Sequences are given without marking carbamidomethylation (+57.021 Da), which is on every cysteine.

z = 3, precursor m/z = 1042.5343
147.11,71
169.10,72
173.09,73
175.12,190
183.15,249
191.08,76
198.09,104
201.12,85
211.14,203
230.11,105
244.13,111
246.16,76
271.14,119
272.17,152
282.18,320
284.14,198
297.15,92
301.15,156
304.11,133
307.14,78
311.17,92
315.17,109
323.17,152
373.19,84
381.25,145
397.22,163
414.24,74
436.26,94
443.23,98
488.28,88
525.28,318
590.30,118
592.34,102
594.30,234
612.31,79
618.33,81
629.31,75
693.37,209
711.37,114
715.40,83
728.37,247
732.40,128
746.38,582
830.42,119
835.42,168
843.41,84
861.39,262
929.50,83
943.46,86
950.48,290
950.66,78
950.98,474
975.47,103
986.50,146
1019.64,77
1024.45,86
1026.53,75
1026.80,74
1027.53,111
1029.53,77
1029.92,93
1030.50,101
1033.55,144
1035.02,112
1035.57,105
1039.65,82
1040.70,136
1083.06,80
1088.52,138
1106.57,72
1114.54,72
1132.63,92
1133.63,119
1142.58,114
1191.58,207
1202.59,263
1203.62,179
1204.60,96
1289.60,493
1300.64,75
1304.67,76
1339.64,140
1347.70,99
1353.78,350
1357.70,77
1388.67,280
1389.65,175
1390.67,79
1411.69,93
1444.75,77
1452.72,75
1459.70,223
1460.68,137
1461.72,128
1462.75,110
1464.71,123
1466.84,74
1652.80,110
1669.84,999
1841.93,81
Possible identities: {"TAAAQFGVPWLQSVPIAVSNNIDEEELAR": "98%"}
Calculated monoisotopic mass: 3124.5829 Da | Precursor error: -0.6 ppm | Bonds covered: 16 of 28 | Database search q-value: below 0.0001 | Precursor neutral mass: 3124.581 Da | Residues the ladder does not order: T1-A2, G7-V8, P9-S13, P15-I16, S19-N20, N21-I22, D23-E25, E26-L27
Ions assigned: y15 1669.84, b8 746.38, y11 1289.60, int(PIA) 282.18, int(PWLQ) 525.28, y12 1388.67, y7 861.39, b8-H2O 728.37, y13 1459.70, y1 175.12, y15^2 835.42, int(PWL) 397.22, int(VSN) 301.15, int(VPIA) 381.25, y9 1088.52, int(AAQ) 271.14, b6 590.30, b3 244.13, y15-NH3 1652.80, b4 315.17, b5 443.23, b4-H2O 297.15, y4 488.28, int(PWLQS) 612.31, b13 1357.70, y2 246.16, b7-H2O 629.31, b2 173.09

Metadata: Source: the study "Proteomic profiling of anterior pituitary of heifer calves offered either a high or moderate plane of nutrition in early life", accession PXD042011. Species sampled: Bos taurus. The study asks how an enhanced plane of nutrition in early life affects the anterior pituitary proteome of heifer calves. Calves were fed a high or moderate plane of nutrition from 3 to 21 weeks of age. Anterior pituitary tissue was then harvested for label-free proteomics. For digestion, trypsin was used. Acquired on Q Exactive HF with HCD.